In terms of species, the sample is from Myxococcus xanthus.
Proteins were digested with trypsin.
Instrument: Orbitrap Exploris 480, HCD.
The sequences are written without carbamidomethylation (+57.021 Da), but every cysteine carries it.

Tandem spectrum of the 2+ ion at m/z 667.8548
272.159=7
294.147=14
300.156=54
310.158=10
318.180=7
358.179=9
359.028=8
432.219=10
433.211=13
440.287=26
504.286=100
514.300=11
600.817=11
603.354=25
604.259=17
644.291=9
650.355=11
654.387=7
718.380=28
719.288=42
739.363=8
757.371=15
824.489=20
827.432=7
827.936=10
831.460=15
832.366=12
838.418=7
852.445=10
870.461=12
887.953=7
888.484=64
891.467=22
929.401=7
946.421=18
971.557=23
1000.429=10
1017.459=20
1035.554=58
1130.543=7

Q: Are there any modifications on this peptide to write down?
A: Yes. On the peptide: oxidation on M11.

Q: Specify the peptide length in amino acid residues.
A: Length: 12 residues.

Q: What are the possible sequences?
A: DAIFGLDVPLM(+15.99)K
How sure: 99%

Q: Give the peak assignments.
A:
272.16,a3
294.15,y2
300.16,b3
318.18,internal IFG
358.18,internal PLM(+15.99)
433.21,internal FGLD
440.29,y4-64
504.29,y4
603.35,y5
718.38,y6
824.49,y8-64
831.46,y7
888.48,y8
971.56,y9-64
1035.55,y9

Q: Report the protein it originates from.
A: Serine protein kinase (BHS09_29135, A0AAE6G501), residues 86 to 97; it is shared, with other genes numbering 1.